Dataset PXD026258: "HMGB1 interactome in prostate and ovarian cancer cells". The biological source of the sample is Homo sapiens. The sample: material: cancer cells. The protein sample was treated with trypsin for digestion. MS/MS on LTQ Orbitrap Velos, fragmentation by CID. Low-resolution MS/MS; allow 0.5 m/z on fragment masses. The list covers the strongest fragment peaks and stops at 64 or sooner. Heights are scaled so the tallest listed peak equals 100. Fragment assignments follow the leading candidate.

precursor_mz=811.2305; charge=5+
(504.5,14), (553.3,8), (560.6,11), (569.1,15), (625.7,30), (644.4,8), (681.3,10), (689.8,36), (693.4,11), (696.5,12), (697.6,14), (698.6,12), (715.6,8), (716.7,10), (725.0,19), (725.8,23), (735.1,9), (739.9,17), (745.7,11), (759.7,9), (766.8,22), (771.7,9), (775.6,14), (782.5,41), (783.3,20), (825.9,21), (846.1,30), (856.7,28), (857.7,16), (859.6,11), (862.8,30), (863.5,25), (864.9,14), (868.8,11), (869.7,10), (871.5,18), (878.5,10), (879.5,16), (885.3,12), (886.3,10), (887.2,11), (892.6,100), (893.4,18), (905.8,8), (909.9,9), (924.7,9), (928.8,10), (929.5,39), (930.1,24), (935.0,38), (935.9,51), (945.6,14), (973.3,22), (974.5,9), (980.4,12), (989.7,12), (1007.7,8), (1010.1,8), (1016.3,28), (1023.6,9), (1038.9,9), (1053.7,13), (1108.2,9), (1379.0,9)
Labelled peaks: 644.4 (y6), 759.7 (y7), 856.7 (y8), 868.8 (y23+++), 892.6 (y24+++), 935.0 (y25+++), 879.5 (b7), 625.7 (b10++), 1379.0 (b11), 689.8 (b11++), 725.8 (b12++), 846.1 (b14++), 1038.9 (b17++), 857.7 (y8 iso1)
Call: KLHEEEIQ[Deamidated]ELQAQIQEQHVQIDVDVSKPDLTAALR
ID confidence: unlikely
Alternatives: KLHEEEIQELQ[Deamidated]AQIQEQHVQIDVDVSKPDLTAALR (unlikely); KLHEEEIQELQAQIQEQHVQIDVDVSKPDLTAALR via the M+1 peak (unlikely); KLHEEEIQELQAQ[Deamidated]IQEQHVQIDVDVSKPDLTAALR (unlikely)
Measured neutral mass: 4051.116 Da